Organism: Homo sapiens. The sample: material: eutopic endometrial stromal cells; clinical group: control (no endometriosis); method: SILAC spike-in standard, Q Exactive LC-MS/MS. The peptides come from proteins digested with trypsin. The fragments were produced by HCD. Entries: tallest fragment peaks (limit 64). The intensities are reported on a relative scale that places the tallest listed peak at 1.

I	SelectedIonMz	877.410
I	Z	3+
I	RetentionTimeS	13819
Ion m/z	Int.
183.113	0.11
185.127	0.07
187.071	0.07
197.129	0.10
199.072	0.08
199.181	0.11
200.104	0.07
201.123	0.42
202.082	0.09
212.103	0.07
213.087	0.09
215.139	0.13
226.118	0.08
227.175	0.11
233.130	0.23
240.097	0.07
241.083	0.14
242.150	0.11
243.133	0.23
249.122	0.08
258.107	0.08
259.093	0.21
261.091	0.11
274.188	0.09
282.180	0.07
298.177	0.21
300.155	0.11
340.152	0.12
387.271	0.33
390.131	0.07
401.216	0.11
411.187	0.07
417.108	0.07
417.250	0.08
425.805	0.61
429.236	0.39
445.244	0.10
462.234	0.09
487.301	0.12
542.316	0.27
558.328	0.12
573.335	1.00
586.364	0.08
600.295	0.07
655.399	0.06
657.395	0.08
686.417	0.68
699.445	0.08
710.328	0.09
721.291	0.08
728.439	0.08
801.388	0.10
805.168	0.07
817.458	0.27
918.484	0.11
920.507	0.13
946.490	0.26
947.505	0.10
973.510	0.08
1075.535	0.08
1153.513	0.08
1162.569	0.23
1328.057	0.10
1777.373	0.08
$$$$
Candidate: LTTFMEEAQNSTNSEEMLGEIVR via the M+1 peak 0.80
Measured neutral mass: 2629.208 Da (M+1 peak)
Explained peaks: {"197.129": "b2-H2O", "215.139": "b2", "274.188": "y2", "298.177": "b3-H2O", "300.155": "int LGE", "387.271": "y3", "390.131": "int MEE", "445.244": "b4-H2O", "573.335": "y5", "686.417": "y6", "817.458": "y7", "1075.535": "y9", "1162.569": "y10"}